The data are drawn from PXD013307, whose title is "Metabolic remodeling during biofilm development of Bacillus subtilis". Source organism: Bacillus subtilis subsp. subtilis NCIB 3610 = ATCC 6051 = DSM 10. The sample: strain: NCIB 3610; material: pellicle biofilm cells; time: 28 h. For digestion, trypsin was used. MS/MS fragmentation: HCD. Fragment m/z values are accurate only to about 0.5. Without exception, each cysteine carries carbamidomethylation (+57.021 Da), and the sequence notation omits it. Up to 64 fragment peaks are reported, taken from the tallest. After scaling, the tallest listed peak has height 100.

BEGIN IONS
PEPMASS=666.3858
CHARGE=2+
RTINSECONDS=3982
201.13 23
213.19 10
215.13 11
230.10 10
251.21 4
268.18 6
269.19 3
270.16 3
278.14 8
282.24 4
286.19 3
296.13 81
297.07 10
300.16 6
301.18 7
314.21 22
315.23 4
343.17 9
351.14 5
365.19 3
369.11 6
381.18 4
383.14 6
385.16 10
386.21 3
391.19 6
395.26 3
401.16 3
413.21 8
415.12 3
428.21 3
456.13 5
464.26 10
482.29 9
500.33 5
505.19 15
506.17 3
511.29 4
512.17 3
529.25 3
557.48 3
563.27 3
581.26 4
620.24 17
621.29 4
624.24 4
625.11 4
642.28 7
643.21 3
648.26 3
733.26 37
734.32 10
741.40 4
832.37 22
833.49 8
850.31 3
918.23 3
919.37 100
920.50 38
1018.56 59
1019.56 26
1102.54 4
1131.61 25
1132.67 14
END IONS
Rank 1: VTIVSVIDNLMK
Estimated probability: 0.99
Precursor mass error: +3.0 ppm
Share of listed intensity explained: 75%
Bond coverage: 9 of 11
Taxon: Bacillus subtilis
Precursor neutral mass: 1330.757 Da
Assignments: 201.13 -> b2; 278.14 -> y2; 286.19 -> a3; 296.13 -> b3-H2O; 314.21 -> b3; 385.16 -> a4; 391.19 -> y3; 395.26 -> b4-H2O; 413.21 -> b4; 482.29 -> b5-H2O; 500.33 -> b5; 505.19 -> y4; 506.17 -> y4 isotope; 581.26 -> b6-H2O; 620.24 -> y5; 621.29 -> y5 isotope; 733.26 -> y6; 734.32 -> y6 isotope; 832.37 -> y7; 833.49 -> y7 isotope; 919.37 -> y8; 920.50 -> y8 isotope; 1018.56 -> y9; 1019.56 -> y9 isotope; 1131.61 -> y10; 1132.67 -> y10 isotope